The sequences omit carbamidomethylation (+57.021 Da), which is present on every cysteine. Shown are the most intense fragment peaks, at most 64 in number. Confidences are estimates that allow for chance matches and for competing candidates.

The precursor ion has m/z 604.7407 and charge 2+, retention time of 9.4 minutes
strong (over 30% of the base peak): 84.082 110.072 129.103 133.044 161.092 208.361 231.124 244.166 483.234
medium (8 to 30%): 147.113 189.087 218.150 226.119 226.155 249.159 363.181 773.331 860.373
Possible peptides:
1) TSCSYCTMAK: secure
Modifications: only the fixed ones
Formula: C47H77N13O18S3
Calculated monoisotopic mass: 1207.4672 Da
Precursor error: -0.3 ppm
Backbone bonds with an ion: 5 of 9
Protein: Glutaredoxin-2, mitochondrial (GLRX2, Q9NS18)
Residues: 75-84
Measured neutral mass: 1207.467 Da
Order taken from the database: T1-S2, Y5-M8
Labelled peaks: 147.113 [y1+]; 218.150 [y2+]; 773.331 [y6+]; 860.373 [y7+]; 189.087 [b2+]; 129.103 [y1-H2O+]; 161.092 [a2+]; 84.082 [imm. K-NH3]; 133.044 [imm. C(cam)]

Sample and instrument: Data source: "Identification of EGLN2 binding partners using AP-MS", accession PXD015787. Organism of origin: Homo sapiens. The study seeks substrates of the prolyl hydroxylase EglN2 in triple negative breast cancer by trapping enzyme-substrate complexes with DMOG (plus hypoxia) treatment. GST-control or GST-EglN2 pull-downs from HIF-1α-depleted breast cancer cells, under normoxia or hypoxia + DMOG, were analysed by LC-MS/MS to find binding partners. Experimental condition: material: cell lysate GST pull-down; extract: GST affinity purification, tryptic peptides. Protease for the digest: trypsin. The spectra come from Q Exactive, and fragmentation was by HCD.